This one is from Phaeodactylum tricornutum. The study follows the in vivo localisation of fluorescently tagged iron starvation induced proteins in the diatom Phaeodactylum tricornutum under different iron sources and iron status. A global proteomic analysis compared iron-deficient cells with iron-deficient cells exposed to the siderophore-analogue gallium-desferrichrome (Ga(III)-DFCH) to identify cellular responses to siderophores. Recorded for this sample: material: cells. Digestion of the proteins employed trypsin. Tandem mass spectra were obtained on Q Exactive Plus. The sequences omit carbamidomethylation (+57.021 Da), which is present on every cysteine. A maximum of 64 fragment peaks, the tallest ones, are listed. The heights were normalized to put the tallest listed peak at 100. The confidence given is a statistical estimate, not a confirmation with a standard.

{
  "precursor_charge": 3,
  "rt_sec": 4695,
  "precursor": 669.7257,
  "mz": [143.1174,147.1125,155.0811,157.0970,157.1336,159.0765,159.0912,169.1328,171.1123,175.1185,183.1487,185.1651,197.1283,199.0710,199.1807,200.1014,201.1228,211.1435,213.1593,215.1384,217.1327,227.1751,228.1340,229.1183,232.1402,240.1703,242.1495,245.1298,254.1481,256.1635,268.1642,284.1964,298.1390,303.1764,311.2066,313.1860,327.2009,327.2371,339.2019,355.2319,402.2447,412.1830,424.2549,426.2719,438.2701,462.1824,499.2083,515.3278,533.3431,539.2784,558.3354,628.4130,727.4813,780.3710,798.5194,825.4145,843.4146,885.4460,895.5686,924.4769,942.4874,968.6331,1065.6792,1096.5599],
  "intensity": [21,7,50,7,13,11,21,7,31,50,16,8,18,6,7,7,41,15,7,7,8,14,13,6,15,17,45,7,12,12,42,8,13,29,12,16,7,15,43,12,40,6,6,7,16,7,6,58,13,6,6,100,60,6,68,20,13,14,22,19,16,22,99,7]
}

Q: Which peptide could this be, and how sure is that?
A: VAAIASN[Deamidated]GGTVPGLAVILVGAR, 0.90

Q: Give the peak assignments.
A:
175.1185	y1+
303.1764	y3+
402.2447	y4+
515.3278	y5+
628.4130	y6+
727.4813	y7+
798.5194	y8+
968.6331	y10+
1065.6792	y11+
533.3431	y11++
171.1123	b2+
242.1495	b3+
355.2319	b4+
426.2719	b5+
843.4146	b10+
942.4874	b11+
1096.5599	b13+
825.4145	b10-H2O+
924.4769	b11-H2O+
143.1174	a2+
327.2371	a4+
155.0811	int. PG
157.0970	int. VG
159.0765	int. AS
169.1328	int. VP-CO
185.1651	int. VI-CO
197.1283	int. VP
199.1807	int. IL-CO
201.1228	int. TV
213.1593	int. VI
227.1751	int. IL
228.1340	int. VGA
254.1481	int. VPG
256.1635	int. AAI
268.1642	int. PGL
284.1964	int. LAV
327.2009	int. AAIA
339.2019	int. PGLA
438.2701	int. PGLAV

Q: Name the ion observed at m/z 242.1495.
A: Assignment for m/z 242.1495: b3+, i.e. the first 3 residues (VAA), charge 1+.

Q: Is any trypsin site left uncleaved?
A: Zero missed sites.

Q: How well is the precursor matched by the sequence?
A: Calculated m/z: 669.7248; error: +1.4 ppm.

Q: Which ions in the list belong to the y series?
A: y1, y3, y4, y5, y6, y7, y8, y10 and y11.